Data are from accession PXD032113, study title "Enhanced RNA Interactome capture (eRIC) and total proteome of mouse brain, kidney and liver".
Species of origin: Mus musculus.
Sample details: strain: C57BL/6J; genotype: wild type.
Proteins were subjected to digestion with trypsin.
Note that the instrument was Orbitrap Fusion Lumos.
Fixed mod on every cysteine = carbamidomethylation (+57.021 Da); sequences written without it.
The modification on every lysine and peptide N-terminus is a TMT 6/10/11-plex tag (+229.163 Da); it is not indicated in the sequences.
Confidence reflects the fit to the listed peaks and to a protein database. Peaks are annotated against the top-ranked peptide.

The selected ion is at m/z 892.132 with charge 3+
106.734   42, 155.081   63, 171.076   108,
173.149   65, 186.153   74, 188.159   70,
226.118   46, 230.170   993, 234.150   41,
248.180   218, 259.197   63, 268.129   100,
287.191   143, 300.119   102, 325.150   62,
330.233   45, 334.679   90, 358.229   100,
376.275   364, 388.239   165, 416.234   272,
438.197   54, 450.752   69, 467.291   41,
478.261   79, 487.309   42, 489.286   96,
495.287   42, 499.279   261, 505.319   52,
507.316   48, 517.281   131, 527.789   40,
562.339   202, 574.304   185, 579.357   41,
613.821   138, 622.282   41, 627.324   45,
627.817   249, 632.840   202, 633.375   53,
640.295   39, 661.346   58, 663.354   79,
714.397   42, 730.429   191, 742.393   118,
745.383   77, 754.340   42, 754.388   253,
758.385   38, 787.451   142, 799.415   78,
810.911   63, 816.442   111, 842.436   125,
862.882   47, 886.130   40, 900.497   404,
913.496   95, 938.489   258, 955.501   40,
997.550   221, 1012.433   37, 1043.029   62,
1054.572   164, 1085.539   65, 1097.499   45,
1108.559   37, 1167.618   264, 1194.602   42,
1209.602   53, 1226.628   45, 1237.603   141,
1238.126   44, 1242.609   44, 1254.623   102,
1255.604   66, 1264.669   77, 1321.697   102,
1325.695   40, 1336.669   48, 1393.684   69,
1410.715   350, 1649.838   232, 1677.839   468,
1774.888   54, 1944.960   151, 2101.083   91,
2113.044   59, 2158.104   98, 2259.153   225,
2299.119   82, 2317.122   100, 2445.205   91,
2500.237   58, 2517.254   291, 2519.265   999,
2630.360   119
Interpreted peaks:
- y1 +K, 376.275
- y2 +E, 505.319
- y3 +G, 562.339
- y4 +A, 633.375
- y5 +P, 730.429
- y6 +G, 787.451
- y7 +P(ox), 900.497
- y7++, 450.752
- y8 +P, 997.550
- y8++, 499.279
- y9 +G, 1054.572
- y9++, 527.789
- y10 +P(ox), 1167.618
- y11 +P, 1264.669
- y11++, 632.840
- y12 +G, 1321.697
- y12++, 661.346
- y17++, 938.489
- y20 +PAG, 2101.083
- y21 +G, 2158.104
- y22 +T, 2259.153
- y23++ +E, 1194.602
- b1 +G, 287.191
- b2 +E, 416.234
- b3 +T, 517.281
- b4 +G, 574.304
- b6 +PA, 742.393
- b7 +G, 799.415
- b8++ +R, 478.261
- b11 +P(ox)GE, 1254.623
- b11++, 627.817
- b13 +VG, 1410.715
- b14++ +P, 754.388
- b15++ +P(ox), 810.911
- b16 +G, 1677.839
- b17 +P, 1774.888
- b19 +P(ox)G, 1944.960
- b21 +PA, 2113.044
- b22++ +G, 1085.539
- b23 +E, 2299.119
- y2-H2O, 487.309
- b10-NH3, 1108.559
- b11-NH3, 1237.603
- b12-NH3, 1336.669
- b13-NH3, 1393.684
- b14-H2O++, 745.383
- a1, 259.197
- a2, 388.239
- a3, 489.286
- a6, 714.397
- a11, 1226.628
- a16, 1649.838
- precursor-H2O+++, 886.130
- internal-GP, 155.081
- internal-P(ox)G, 171.076
- internal-GPA, 226.118
- internal-GPP(ox), 268.129
- internal-P(ox)GE, 300.119
- internal-GPP(ox)G, 325.150
- internal-P(ox)GPP(ox)G, 438.197
- whole tag, 230.170
Rank 1: GETGPAGRP(ox)GEVGPP(ox)GPP(ox)GPAGEK [likely, 75%]; something unlisted [unlikely, 25%]
Measured neutral mass: 2673.374 Da